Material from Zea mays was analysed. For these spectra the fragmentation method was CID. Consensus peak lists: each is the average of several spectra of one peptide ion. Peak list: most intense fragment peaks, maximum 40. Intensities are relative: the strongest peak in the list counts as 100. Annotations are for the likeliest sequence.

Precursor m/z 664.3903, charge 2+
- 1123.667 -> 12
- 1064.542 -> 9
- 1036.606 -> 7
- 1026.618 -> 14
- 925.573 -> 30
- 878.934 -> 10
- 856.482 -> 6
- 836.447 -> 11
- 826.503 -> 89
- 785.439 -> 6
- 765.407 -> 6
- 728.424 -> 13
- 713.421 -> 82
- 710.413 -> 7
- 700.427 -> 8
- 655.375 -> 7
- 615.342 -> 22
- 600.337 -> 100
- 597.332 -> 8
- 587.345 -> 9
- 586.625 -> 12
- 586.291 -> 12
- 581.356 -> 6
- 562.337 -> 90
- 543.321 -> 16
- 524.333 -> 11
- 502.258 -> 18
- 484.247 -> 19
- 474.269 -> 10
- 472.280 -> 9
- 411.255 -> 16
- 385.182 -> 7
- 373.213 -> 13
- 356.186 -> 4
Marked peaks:
356.19 y3-NH3
373.21 y3
385.18 b4-H2O
411.26 int PTVI
472.28 y4
474.27 a5
484.25 b5-H2O
502.26 b5
524.33 int PTVII
543.32 y5
562.34 y11^2
581.36 int PTVIIG
587.35 a6
597.33 b6-H2O
600.34 y6
615.34 b6
655.38 prec-H2O^2
700.43 a7
710.41 b7-H2O
713.42 y7
728.42 b7
785.44 b8
826.50 y8
856.48 b9
925.57 y9
1026.62 y10
1123.67 y11
Ranking:
- GFPTVIIGAVPTR [0.99]
Modified residues: none
Intensity explained: 90%
Bonds covered: 9 of 12
Order not shown by the fragments: G1-F2, P11-R13